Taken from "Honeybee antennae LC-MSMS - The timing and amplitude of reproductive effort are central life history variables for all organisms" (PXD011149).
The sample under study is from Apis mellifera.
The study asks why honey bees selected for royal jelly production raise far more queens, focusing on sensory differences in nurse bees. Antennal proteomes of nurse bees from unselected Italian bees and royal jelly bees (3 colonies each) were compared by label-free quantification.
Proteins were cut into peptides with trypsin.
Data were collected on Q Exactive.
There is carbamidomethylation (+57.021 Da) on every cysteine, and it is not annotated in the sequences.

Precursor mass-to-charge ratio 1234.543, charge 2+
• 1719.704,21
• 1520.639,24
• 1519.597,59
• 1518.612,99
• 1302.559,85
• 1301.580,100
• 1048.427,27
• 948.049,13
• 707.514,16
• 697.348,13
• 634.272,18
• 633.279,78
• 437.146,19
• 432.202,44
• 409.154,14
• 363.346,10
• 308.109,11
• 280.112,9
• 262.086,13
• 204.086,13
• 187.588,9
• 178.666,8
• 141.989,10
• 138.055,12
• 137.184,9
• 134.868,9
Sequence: LVTCFESLGCPGVNWDSNPCR
Probability: 90%
Other contenders: -
Modifications: only the fixed ones
Theoretical neutral mass: 2467.0719 Da
Backbone bonds with an ion: 5 of 20
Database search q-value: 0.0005
Protein: Trichohyalin isoform X1 (LOC102654166, A0A7M7MQD8)
Position in protein: 806-826
Taxon: Apis mellifera
Observed mass: 2467.071 Da
Residues whose order the peaks leave open: L1-L8, G9-C10, P11-V13, N14-D16, S17-N18, P19-R21
Fragment assignments: [(1301.580, "y11"), (1518.612, "y13"), (633.279, "y5"), (432.202, "y3"), (1048.427, "y8"), (437.146, "internal CFE"), (409.154, "internal TCF"), (262.086, "internal TC"), (308.109, "internal CF"), (280.112, "internal CF-CO")]